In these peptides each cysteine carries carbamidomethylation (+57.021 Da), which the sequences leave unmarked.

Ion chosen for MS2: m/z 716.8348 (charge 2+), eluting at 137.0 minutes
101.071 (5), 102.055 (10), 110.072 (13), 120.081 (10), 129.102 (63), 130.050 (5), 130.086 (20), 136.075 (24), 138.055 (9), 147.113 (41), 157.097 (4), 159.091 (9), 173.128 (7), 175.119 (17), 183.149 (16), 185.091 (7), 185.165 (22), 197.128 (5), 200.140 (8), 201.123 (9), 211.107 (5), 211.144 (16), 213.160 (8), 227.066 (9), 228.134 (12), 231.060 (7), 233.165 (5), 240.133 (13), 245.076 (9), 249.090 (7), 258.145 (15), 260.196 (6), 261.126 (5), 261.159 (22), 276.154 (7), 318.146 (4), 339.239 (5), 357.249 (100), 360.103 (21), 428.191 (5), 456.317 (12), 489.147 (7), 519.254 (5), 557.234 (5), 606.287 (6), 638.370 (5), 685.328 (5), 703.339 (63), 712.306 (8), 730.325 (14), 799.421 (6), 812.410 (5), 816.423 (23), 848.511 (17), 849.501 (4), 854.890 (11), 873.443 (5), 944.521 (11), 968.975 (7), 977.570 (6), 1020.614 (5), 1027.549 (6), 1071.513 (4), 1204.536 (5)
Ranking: {"[Acetyl]-SDDEKLPSGWEK": "99%"}
Modifications: acetylation on the N-terminus
Formula: C62H93N15O24
Calculated mass: 1431.6518 Da
Intensity explained: 43%
Cleavages seen: 10 of 11
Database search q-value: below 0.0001
Protein match: Peptidyl-prolyl cis-trans isomerase (pin1, Q6PBX1)
Position in protein: 2-13
Taxon: Danio rerio
Neutral mass: 1431.655 Da
Order taken from the database: G9-W10
Fragment ions: 102.055 (a1+), 129.102 (y1-H2O+), 130.050 (b1+), 130.086 (y1-NH3+), 147.113 (y1+), 159.091 (immonium W), 227.066 (b2-H2O+), 245.076 (b2+), 258.145 (y2-H2O+), 276.154 (y2+), 339.239 (internal-KLP), 360.103 (b3+), 428.191 (internal-PSGW), 489.147 (b4+), 519.254 (y4+), 557.234 (internal-PSGWE), 606.287 (y5+), 685.328 (y6-H2O+), 703.339 (y6+), 730.325 (b6+), 816.423 (y7+), 944.521 (y8+)

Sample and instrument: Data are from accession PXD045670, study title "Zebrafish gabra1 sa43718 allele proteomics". Derived from Danio rerio. Sample details: material: whole brain homogenate. Digest: trypsin. Instrument = Q Exactive.